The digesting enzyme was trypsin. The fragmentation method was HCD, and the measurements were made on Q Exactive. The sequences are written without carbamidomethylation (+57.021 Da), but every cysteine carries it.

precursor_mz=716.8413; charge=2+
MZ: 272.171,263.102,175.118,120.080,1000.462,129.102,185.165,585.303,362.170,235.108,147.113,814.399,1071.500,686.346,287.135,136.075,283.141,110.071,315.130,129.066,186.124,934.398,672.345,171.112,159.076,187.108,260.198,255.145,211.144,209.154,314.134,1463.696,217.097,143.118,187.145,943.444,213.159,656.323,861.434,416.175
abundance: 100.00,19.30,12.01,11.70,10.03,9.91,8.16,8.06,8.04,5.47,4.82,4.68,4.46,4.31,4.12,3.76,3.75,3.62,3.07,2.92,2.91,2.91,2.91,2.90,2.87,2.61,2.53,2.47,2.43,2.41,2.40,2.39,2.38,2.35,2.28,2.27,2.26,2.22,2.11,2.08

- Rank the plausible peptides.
  FDVAGEQTPTDPR
Estimated confidence: firm, 99%

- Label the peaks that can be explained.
  - 272.17: y2
- 263.10: b2
- 175.12: y1
- 120.08: Imm-F
- 1000.46: y9
- 585.30: y5
- 362.17: b3
- 235.11: a2
- 814.40: y7
- 1071.50: y10
- 686.35: y6
- 315.13: int(GEQ)
- 129.07: int(AG)
- 171.11: int(VA)
- 255.15: y2-NH3
- 314.13: int(PTD)
- 143.12: int(VA-CO)
- 943.44: y8
- 416.18: int(GEQT)